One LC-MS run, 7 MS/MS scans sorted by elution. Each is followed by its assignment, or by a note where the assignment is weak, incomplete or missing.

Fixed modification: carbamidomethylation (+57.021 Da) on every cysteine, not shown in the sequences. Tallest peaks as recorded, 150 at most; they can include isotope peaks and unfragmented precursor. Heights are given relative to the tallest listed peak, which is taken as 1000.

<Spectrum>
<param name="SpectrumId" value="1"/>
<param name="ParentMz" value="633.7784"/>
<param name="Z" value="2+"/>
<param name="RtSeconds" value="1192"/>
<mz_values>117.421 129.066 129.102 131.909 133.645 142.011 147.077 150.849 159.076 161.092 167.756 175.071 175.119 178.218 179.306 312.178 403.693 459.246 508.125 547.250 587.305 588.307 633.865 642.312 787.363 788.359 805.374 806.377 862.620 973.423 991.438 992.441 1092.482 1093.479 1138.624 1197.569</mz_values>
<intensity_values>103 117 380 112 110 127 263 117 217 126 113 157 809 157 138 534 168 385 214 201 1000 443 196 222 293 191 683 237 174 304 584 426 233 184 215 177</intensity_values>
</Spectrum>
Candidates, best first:
  SSTGEW[Dioxidation]QFHR (0.90)
Calculated mass: 1265.5425 Da; From protein: Fibronectin, type III domain protein (Fjoh_2054, A5FI78); Order taken from the database: G4-E5
Identified fragments: 175.119 y1 | 312.178 y2 | 459.246 y3 | 587.305 y4 | 805.374 y5 | 991.438 y7 | 1092.482 y8 | 175.071 b2 | 973.423 y7-H2O | 147.077 a2 | 159.076 int TG | 588.307 y4 iso1 | 806.377 y5 iso1 | 992.441 y7 iso1 | 1093.479 y8 iso1

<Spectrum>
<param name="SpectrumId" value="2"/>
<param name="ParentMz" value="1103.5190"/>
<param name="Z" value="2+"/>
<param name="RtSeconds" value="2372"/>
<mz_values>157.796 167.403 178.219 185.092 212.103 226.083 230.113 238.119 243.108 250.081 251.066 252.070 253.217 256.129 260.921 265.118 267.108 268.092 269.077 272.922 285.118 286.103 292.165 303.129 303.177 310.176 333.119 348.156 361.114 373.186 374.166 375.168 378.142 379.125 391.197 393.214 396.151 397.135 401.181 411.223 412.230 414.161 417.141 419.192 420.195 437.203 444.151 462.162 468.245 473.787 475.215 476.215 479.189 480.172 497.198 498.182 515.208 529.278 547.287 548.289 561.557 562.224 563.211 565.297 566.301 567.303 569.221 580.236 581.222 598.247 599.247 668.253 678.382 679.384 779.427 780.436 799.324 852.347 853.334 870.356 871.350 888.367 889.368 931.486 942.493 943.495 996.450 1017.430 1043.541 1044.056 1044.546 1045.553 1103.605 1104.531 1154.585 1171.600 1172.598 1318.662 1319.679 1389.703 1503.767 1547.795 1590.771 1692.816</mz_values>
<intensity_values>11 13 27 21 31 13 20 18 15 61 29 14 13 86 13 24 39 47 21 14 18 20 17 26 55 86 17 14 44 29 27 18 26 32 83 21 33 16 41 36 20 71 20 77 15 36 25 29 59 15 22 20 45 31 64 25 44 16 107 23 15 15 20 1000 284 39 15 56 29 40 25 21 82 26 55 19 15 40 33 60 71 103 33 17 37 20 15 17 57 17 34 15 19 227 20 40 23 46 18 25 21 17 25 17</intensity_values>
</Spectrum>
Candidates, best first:
  [Acetyl]-ENQTTSNAFQTYTIPGTYK (0.80)
Identified fragments: 310.176 y2 | 411.223 y3 | 468.245 y4 | 565.297 y5 | 678.382 y6 | 779.427 y7 | 942.493 y8 | 1043.541 y9 | 1171.600 y10 | 1318.662 y11 | 1389.703 y12 | 1590.771 y14 | 286.103 b2 | 414.161 b3 | 515.208 b4 | 888.367 b8 | 292.165 y2-H2O | 393.214 y3-H2O | 547.287 y5-H2O | 268.092 b2-H2O | 269.077 b2-NH3 | 396.151 b3-H2O | 397.135 b3-NH3 | 497.198 b4-H2O | 498.182 b4-NH3 | 598.247 b5-H2O | 799.324 b7-H2O | 870.356 b8-H2O | 1017.430 b9-H2O | 212.103 int QT-H2O | 230.113 int QT | 238.119 int PGT-H2O | 243.108 int NQ | 256.129 int PGT | 265.118 int TY | 285.118 int TSN-H2O | 303.129 int TSN | 374.166 int TSNA | 419.192 int PGTY | 412.230 y3 iso1 | 420.195 int PGTY iso1 | 548.289 y5-H2O iso1 | 566.301 y5 iso1 | 567.303 y5 iso2 | 599.247 b5-H2O iso1 | 679.384 y6 iso1 | 780.436 y7 iso1 | 889.368 b8 iso1 | 943.495 y8 iso1 | 1044.546 y9 iso1 | 1045.553 y9 iso2 | 1172.598 y10 iso1

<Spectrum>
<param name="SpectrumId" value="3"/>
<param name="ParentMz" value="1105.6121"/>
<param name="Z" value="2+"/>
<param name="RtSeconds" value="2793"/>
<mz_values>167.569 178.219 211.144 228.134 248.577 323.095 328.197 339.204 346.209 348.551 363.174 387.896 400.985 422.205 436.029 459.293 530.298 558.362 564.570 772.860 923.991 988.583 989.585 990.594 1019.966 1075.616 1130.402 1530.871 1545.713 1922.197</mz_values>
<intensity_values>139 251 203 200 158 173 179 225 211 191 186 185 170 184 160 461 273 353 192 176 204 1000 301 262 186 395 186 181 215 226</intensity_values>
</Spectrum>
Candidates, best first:
  GGLNPLQLDNLSPGIYVIQAK (0.90)
Calculated mass: 2209.2107 Da; From protein: Secretion system C-terminal sorting domain-containing protein (Fjoh_1269, A5FKG0); Order taken from the database: G1-L3, N4-L11, P13-Y16, Q19-K21
Identified fragments: 346.209 y3 | 459.293 y4 | 558.362 y5 | 988.583 y9 | 1075.616 y10 | 228.134 b3 | 328.197 y3-H2O | 422.205 b5-NH3 | 211.144 int PL | 339.204 int PLQ | 530.298 int PGIYV | 989.585 y9 iso1 | 990.594 y9 iso2

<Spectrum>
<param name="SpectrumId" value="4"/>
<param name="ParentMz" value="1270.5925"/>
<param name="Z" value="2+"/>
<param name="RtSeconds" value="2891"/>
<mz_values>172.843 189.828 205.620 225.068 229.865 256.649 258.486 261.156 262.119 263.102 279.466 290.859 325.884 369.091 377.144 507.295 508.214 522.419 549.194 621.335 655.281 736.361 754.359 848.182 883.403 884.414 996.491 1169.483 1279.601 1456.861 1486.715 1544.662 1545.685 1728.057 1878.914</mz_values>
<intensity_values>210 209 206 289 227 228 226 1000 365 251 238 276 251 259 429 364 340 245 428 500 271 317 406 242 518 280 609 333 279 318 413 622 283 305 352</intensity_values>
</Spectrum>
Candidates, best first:
  FNN[Deamidated]GDIPSHADFVEIFDNFVNK (0.90)
  FN[Deamidated]NGDIPSHADFVEIFDNFVNK (0.05)
Calculated mass: 2539.1656 Da; From protein: Putative tail fiber protein gp53-like C-terminal domain-containing protein (Fjoh_2057, A5FI81); Order taken from the database: F1-N2, G4-D5, P7-A10, F12-E14, I15-F16, F19-V20, N21-K22
Identified fragments under the best match: 261.156 y2 | 507.295 y4 | 621.335 y5 | 736.361 y6 | 1486.715 y12 | 1878.914 y16 | 996.491 y17^2+ | 262.119 b2 | 377.144 b3 | 549.194 b5 | 1169.483 b11 | 1544.662 b14 | 263.102 int DF | 508.214 int PSHAD | 655.281 int PSHADF

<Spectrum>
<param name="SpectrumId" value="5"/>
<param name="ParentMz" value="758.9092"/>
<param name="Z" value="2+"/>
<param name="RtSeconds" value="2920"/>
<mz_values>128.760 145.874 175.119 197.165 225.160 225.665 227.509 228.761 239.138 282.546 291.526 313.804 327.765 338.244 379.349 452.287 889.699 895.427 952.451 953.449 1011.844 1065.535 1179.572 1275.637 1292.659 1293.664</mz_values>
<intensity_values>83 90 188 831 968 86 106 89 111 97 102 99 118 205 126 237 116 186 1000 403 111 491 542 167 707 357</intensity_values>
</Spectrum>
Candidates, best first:
  [Delta:H(2)C(2)]-VVLNLGGYNLGSER (0.35)
Identified fragments: 175.119 y1 | 895.427 y8 | 952.451 y9 | 1065.535 y10 | 1179.572 y11 | 1292.659 y12 | 225.160 b2 | 338.244 b3 | 452.287 b4 | 1275.637 y12-NH3 | 197.165 a2 | 953.449 y9 iso1 | 1293.664 y12 iso1

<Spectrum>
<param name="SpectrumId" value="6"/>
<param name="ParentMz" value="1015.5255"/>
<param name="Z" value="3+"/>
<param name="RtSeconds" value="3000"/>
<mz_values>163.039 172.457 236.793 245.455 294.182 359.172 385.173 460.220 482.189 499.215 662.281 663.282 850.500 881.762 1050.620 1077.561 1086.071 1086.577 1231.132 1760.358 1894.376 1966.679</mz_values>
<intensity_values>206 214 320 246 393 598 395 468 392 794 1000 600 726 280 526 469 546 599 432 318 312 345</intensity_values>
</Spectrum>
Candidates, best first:
  [Acetyl]-LDNNYVLPFNTFTQEGVTVSKVELFK (0.40)
Identified fragments: 294.182 y2 | 850.500 y7 | 1050.620 y9 | 1086.071 y19^2+ | 385.173 b3 | 499.215 b4 | 662.281 b5 | 1077.561 y19-NH3^2+ | 482.189 b4-NH3 | 359.172 int PFN | 460.220 int PFNT | 663.282 b5 iso1 | 1086.577 y19^2+ iso1

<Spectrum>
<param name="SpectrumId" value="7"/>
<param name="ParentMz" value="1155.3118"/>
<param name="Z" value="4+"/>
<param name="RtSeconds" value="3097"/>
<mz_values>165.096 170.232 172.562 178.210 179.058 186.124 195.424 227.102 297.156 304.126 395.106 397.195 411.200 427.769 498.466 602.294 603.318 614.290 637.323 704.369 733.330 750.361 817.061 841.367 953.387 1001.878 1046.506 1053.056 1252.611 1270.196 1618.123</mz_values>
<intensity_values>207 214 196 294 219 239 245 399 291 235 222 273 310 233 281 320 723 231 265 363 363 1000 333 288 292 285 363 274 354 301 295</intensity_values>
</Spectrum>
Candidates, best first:
  KYNNVMPAQNLSDDEIANVLTYIYNSWGNNKTEITPEMVK as its M+1 isotope (0.40)
Identified fragments: 603.318 y5 | 704.369 y6 | 750.361 b6 | 1046.506 b9 | 637.323 b11^2+ | 602.294 b5-NH3 | 733.330 b6-NH3 | 297.156 int PAQ | 411.200 int PAQN

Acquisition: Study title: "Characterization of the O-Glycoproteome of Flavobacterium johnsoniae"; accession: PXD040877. Source organism: Flavobacterium johnsoniae UW101. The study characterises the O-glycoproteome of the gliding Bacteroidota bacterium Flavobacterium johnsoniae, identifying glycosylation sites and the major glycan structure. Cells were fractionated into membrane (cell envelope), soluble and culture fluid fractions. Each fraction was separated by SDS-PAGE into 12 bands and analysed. Sample details: strain: UW101; extract: SDS-PAGE gel bands, trypsin digest. The digest was prepared with trypsin. The experiment used Orbitrap Fusion Lumos as its mass spectrometer.